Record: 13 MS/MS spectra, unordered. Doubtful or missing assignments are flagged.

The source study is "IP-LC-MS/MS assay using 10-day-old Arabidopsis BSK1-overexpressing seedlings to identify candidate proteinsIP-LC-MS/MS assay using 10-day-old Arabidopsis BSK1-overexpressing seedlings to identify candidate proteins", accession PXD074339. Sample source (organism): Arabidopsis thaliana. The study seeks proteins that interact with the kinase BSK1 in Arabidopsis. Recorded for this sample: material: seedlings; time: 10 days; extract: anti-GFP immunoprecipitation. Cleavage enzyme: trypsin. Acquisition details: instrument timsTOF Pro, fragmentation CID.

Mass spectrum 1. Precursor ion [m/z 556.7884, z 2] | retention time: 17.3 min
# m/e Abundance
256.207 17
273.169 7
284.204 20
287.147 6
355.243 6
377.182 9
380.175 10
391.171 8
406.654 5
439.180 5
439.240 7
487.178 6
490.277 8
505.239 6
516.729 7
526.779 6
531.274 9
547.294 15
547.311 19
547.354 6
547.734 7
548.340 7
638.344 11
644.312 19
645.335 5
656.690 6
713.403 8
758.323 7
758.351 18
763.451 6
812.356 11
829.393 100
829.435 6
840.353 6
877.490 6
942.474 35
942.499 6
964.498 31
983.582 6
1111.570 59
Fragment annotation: no assignments
Likeliest peptide: unassigned

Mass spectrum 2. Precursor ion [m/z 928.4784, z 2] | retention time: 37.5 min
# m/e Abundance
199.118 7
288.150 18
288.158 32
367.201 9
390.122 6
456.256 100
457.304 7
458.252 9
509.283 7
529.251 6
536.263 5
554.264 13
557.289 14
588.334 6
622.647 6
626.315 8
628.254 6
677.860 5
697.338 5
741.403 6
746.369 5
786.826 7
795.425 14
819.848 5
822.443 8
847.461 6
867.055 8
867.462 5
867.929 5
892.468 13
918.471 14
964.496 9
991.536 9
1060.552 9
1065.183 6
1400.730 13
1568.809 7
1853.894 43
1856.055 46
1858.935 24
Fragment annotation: 288.158 -> y3, 367.201 -> internal TPAP, 456.256 -> y5, 554.264 -> b7, 557.289 -> y6, 867.462 -> y10, 892.468 -> b11, 964.496 -> y11, 1060.552 -> b13, 1400.730 -> b17, 1568.809 -> b19
Likeliest peptide: GPGGDVAPVAAPAPAATPAPTA (fairly high)
Chemical formula: C82H130N22O27
Mass error: -2.9 ppm
Bonds covered: 7 of 21
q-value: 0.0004
Cleavage: one end was not made by the enzyme

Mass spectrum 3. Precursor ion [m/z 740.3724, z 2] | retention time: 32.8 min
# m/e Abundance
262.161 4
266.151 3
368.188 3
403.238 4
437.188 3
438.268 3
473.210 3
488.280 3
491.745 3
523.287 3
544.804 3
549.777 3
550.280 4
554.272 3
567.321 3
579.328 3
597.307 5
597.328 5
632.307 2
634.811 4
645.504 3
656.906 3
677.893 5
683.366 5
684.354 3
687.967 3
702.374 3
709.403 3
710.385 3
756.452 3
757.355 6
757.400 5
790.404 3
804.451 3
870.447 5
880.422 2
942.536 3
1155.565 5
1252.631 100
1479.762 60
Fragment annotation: 403.238 -> y3, 549.777 -> y8++, 597.307 -> y4, 683.366 -> y11++, 757.355 -> y5, 870.447 -> y6, 1155.565 -> y9, 1252.631 -> y10
Likeliest peptide: NLPGVELC[Carbamidomethyl]H[Carbamidomethyl]VER (low)

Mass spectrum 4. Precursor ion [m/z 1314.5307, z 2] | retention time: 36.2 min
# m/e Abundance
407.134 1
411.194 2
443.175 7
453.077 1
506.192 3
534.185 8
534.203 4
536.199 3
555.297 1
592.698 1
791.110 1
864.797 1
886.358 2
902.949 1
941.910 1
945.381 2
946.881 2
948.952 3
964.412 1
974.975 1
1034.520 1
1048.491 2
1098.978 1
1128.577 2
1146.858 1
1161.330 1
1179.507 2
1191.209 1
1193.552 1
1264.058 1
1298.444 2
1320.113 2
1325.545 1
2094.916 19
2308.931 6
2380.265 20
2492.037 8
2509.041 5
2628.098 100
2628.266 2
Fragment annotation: 506.192 -> a4, 534.185 -> b4, 886.358 -> b8, 941.910 -> y16-H2O++, 2094.916 -> y18, 2308.931 -> b19, 2492.037 -> b21-NH3, 2509.041 -> b21, 2628.098 -> precursor
Likeliest peptide: C[Carbamidomethyl]NC[Carbamidomethyl]VPPGTYGNYDKC[Carbamidomethyl]QC[Carbamidomethyl]YASLT (low)

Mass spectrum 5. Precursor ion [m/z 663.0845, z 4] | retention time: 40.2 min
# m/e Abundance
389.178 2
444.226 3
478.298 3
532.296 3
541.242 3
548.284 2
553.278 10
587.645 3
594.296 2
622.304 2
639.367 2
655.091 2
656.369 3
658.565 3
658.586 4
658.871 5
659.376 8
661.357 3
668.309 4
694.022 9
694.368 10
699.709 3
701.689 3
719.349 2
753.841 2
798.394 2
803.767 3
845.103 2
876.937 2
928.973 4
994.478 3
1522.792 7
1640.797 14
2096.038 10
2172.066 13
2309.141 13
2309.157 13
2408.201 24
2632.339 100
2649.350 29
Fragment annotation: 532.296 -> b5-NH3, 553.278 -> y5, 658.586 -> precursor-H2O++++, 661.357 -> b17+++, 668.309 -> y6, 994.478 -> y17++, 1640.797 -> y14, 2172.066 -> y19, 2309.141 -> y20, 2408.201 -> y21, 2649.350 -> precursor
Likeliest peptide: QIVHALFAEVPDRYGERN[Deamidated]GGYTR (fairly high)
Chemical formula: C117H177N35O36
Mass error: -0.2 ppm
Bonds covered: 7 of 22
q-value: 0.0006

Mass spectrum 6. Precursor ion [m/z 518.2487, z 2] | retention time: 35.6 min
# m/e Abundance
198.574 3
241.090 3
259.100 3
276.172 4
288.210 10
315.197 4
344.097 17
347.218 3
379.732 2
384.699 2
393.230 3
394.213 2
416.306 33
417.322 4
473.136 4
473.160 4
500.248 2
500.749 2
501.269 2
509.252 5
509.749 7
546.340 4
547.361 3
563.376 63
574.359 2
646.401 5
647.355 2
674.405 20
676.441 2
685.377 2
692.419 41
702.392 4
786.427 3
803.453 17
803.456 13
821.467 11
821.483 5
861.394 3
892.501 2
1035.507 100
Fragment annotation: 288.210 -> y2, 344.097 -> b3, 416.306 -> y3, 473.136 -> b4, 509.252 -> precursor-H2O++, 509.749 -> precursor-NH3++, 546.340 -> y4-NH3, 563.376 -> y4, 674.405 -> y5-H2O, 692.419 -> y5, 803.453 -> y6-H2O, 821.467 -> y6, 861.394 -> b7, 892.501 -> y7, 1035.507 -> precursor
Likeliest peptide: C[Pyro-carbamidomethyl]AEEFKLR (fairly high)
Mass error: -2.6 ppm
Bonds covered: 7 of 7
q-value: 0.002

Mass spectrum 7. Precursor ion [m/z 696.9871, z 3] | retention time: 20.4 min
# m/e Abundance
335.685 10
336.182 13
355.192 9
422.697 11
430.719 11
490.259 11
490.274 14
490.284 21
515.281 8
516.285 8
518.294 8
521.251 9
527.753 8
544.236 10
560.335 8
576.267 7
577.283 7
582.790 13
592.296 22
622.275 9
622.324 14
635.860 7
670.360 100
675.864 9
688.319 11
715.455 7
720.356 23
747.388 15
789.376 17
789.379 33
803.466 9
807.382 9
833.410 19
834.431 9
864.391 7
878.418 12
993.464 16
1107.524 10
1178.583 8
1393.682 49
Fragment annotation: 576.267 -> y5, 878.418 -> y15++, 993.464 -> y17++
Likeliest peptide: TDDLKLFFDDDSVEADNK as its M+2 isotope (low)

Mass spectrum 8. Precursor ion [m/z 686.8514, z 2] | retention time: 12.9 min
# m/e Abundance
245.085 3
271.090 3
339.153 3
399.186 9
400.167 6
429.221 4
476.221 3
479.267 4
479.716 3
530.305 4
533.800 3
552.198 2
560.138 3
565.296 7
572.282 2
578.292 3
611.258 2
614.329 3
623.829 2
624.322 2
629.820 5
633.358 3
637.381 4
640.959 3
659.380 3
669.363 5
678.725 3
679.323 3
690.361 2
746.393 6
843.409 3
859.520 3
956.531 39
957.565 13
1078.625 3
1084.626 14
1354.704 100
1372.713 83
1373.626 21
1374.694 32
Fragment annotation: 271.090 -> b2-H2O, 399.186 -> b3-H2O, 400.167 -> b3-NH3, 530.305 -> y4, 533.800 -> y9-H2O++, 614.329 -> y10-NH3++, 746.393 -> y6, 843.409 -> b7, 956.531 -> y8, 1084.626 -> y9, 1372.713 -> precursor
Likeliest peptide: QC[Carbamidomethyl]KPLSEQQVR (fairly high)
Chemical formula: C56H97N19O19S
Mass error: -3.4 ppm
Bonds covered: 4 of 10
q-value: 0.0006
Cleavage: one end was not made by the enzyme

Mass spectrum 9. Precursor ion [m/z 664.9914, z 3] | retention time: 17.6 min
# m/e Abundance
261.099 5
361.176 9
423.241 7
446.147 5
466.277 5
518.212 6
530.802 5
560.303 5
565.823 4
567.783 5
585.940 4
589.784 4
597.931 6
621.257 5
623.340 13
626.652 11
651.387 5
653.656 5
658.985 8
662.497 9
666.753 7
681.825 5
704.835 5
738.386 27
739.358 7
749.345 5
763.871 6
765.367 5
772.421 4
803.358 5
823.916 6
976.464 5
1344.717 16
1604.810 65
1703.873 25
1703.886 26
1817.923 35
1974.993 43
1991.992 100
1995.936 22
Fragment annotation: 518.212 -> b5, 565.823 -> y10++, 658.985 -> precursor-H2O+++, 738.386 -> y13++, 1344.717 -> y12, 1604.810 -> y14, 1703.873 -> y15
Likeliest peptide: SSDVEMVDAEKSSAK[Carbamidomethyl]QPK (very low); else SSDVEMVDAEK[Carbamidomethyl]SSAKQPK (very low); else SSDVEMVDAE[Carbamidomethyl]KSSAKQPK (very low)
These differ only in where the modification sits.

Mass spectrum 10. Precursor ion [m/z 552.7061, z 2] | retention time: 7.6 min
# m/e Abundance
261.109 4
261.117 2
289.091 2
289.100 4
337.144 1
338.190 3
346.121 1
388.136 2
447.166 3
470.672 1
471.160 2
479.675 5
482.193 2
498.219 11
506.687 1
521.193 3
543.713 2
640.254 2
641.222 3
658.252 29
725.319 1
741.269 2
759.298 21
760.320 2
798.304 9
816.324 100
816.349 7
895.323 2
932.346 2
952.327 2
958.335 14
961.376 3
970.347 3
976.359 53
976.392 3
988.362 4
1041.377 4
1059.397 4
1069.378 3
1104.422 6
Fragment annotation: 261.109 -> a2, 289.100 -> b2, 338.190 -> y2, 346.121 -> b3, 447.166 -> b4, 479.675 -> y7-H2O++, 498.219 -> y3, 543.713 -> precursor-H2O++, 641.222 -> y4-NH3, 658.252 -> y4, 759.298 -> y5, 798.304 -> y6-H2O, 816.324 -> y6, 958.335 -> y7-H2O, 976.359 -> y7, 1104.422 -> precursor
Likeliest peptide: [Carbamidomethyl]-AC[Carbamidomethyl]GTC[Carbamidomethyl]C[Carbamidomethyl]YR (fairly high)
Chemical formula: C41H65N15O15S3
Mass error: +2.7 ppm
Bonds covered: 6 of 7
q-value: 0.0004

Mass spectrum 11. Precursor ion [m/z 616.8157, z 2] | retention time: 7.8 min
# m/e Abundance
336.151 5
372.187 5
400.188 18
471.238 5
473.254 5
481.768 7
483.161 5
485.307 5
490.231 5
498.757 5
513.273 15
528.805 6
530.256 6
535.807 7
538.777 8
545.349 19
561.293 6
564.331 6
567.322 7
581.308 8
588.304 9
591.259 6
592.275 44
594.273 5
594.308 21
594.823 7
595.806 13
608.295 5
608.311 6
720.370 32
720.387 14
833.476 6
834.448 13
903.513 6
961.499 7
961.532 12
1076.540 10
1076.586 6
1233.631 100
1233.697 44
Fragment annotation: 372.187 -> a3, 400.188 -> b3, 513.273 -> b4, 530.256 -> y9-NH3++, 538.777 -> y9++, 592.275 -> y5, 608.311 -> precursor-NH3++, 720.370 -> y6, 1076.540 -> y9
Likeliest peptide: [Carbamidomethyl]-VDQLKSDQSR (fairly high)
Chemical formula: C49H85N17O20
Mass error: +0.9 ppm
Bonds covered: 4 of 9
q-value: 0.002

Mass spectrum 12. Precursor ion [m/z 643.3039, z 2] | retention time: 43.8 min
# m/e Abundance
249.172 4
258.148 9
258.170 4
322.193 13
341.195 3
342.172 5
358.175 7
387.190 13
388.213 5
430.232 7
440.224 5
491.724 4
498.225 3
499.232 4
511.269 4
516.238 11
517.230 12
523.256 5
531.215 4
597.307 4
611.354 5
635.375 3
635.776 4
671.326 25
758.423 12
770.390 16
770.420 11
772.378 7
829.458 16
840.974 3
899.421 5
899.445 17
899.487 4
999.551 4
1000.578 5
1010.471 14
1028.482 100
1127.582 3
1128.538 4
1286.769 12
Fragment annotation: 258.148 -> b2, 322.193 -> y2, 387.190 -> b3, 498.225 -> b4-H2O, 516.238 -> b4, 597.307 -> b5-H2O, 671.326 -> y5, 770.390 -> y6, 899.421 -> y7, 1010.471 -> y8-H2O, 1028.482 -> y8
Likeliest peptide: [Carbamidomethyl]-TVEEVFSDFR (medium)

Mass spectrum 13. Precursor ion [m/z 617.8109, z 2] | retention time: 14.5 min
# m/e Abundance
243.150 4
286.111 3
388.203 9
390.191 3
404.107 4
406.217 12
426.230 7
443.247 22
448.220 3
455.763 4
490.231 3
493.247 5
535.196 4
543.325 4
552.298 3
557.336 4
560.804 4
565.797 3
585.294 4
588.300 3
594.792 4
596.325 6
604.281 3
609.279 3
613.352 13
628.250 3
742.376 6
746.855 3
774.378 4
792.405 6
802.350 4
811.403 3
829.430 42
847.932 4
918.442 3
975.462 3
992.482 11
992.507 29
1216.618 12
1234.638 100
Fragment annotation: 243.150 -> b2, 388.203 -> b3-H2O, 406.217 -> b3, 443.247 -> y4, 493.247 -> b4, 560.804 -> y10++, 596.325 -> y6-NH3, 604.281 -> b5-H2O, 613.352 -> y6, 774.378 -> b7-H2O, 792.405 -> b7, 811.403 -> y8-H2O, 829.430 -> y8, 975.462 -> y9-NH3, 992.482 -> y9, 1234.638 -> precursor
Likeliest peptide: NKYSEGIPGNR (fairly high)
Chemical formula: C52H83N17O18
Mass error: -2.4 ppm
Bonds covered: 6 of 10
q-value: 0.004
Cleavage: one end was not made by the enzyme